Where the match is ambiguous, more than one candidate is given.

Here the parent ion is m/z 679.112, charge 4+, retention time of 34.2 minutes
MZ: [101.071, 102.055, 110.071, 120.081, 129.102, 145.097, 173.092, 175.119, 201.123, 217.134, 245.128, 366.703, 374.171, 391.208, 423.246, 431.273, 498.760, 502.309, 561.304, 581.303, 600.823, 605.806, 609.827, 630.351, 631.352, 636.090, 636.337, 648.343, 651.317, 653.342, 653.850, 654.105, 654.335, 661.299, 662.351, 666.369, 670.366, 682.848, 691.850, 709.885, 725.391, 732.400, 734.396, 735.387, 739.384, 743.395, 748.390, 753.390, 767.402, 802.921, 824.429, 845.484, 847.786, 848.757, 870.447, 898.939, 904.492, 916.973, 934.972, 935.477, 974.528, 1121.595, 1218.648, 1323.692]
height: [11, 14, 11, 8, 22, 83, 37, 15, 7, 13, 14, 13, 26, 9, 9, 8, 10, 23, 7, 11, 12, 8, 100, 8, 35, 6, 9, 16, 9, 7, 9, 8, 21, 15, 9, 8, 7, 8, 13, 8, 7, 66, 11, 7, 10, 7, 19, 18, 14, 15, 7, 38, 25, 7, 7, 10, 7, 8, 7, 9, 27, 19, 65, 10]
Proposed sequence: TAGSSHLVKDLADSLPFELTEAQKR (0.99)
Mods: none; Calculated mass: 2712.4083 Da; Backbone bonds with an ion: 18 of 24; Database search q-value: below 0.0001; Protein: Probable DNA 3'-5' helicase RecG (Amuc_1212, B2URF2); Taxon: Akkermansia muciniphila; Neutral mass: 2712.419 Da; Stretches of unproven order: G3-V8, Q23-K24
Ions assigned:
- 609.827: y(10)^2
- 145.097: a(2)
- 732.400: y(6)
- 1218.648: y(10)
- 845.484: y(7)
- 173.092: b(2)
- 631.352: y(5)
- 974.528: y(8)
- 374.171: PFE internal
- 847.786: y(23)^3
- 502.309: y(4)
- 748.390: b(15)^2
- 1121.595: y(9)
- 753.390: b(8)
- 175.119: y(1)
- 802.921: y(14)^2
- 767.402: y(13)^2
- 245.128: PF internal
- 102.055: Imm-E
- 217.134: PF-28 internal
- 366.703: y(6)^2
- 691.850: b(14)^2
- 600.823: y(10)-18^2
- 101.071: Imm-Q
- 110.071: Imm-H
- 739.384: b(15)-18^2
- 498.760: b(10)^2
- 935.477: b(18)^2 13C
- 423.246: y(7)^2
- 653.850: y(24)^4
- 636.337: y(23)^4 13C
- 666.369: y(11)^2
- 709.885: y(12)^2
- 120.081: Imm-F
- 654.105: y(24)^4 13C
- 431.273: y(3)
- 682.848: b(14)-18^2
- 916.973: y(16)^2
- 201.123: SL internal
- 725.391: a(8)
- 870.447: b(17)^2
- 934.972: b(18)^2
- 561.304: y(9)^2
- 636.090: y(23)^4

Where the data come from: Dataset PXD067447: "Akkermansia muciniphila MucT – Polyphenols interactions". The sample under study is from Akkermansia muciniphila ATCC BAA-835. Recorded for this sample: strain: MucT (ATCC BAA-835); material: cells; medium: basal medium; treatment: vehicle control; time: 21 h. The digestion used trypsin. The instrument was Orbitrap Exploris 480, and the fragmentation method was HCD.